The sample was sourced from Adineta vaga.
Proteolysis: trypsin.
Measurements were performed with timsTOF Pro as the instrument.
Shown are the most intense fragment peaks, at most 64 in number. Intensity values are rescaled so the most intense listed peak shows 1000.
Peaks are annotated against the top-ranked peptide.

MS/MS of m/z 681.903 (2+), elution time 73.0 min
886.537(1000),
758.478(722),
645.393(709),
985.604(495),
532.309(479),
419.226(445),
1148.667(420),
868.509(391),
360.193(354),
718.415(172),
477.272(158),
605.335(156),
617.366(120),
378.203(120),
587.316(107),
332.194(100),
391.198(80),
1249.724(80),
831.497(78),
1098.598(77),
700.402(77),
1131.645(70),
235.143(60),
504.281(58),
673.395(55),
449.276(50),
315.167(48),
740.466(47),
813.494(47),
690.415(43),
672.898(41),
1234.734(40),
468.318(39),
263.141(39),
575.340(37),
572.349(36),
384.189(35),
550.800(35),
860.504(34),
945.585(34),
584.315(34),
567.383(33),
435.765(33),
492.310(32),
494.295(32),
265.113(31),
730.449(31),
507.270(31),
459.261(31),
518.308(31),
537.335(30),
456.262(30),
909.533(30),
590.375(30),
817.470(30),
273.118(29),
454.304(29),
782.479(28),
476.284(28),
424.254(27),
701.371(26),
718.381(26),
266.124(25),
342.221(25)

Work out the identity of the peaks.
332.194 = y3+ +QGK, 419.226 = y4+ +S, 532.309 = y5+ +L, 645.393 = y6+ +L, 758.478 = y7+ +L, 886.537 = y8+ +Q, 985.604 = y9+ +V, 1148.667 = y10+ +Y, 1249.724 = y11+ +T, 378.203 = b3+ +LTY, 477.272 = b4+ +V, 605.335 = b5+ +Q, 718.415 = b6+ +L, 831.497 = b7+ +L, 315.167 = y3-NH3+, 740.466 = y7-H2O+, 1131.645 = y10-NH3+, 360.193 = b3-H2O+, 459.261 = b4-H2O+, 587.316 = b5-H2O+, 700.402 = b6-H2O+, 813.494 = b7-H2O+, 449.276 = a4+, 690.415 = a6+, 672.898 = precursor-H2O++, 673.395 = precursor-NH3++, 235.143 = int. YV-CO, 263.141 = int. YV, 273.118 = int. SQG, 391.198 = int. YVQ, 454.304 = int. VQLL, 468.318 = int. QLLL, 504.281 = int. YVQL

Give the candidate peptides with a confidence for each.
LTYVQLLLSQGK
Posterior probability: 0.99
Next best: none in contention

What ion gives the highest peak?
m/z 886.537 is labelled y8+, which refers to the last 8 residues (QLLLSQGK), charge 1+.

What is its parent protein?
Signal recognition particle subunit SRP72 (OKA104_LOCUS15857, A0A818YSS2, Adineta steineri), residues 384 to 395; it is shared, with other genes numbering 4.

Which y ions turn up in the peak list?
y3, y4, y5, y6, y7, y8, y9, y10 and y11.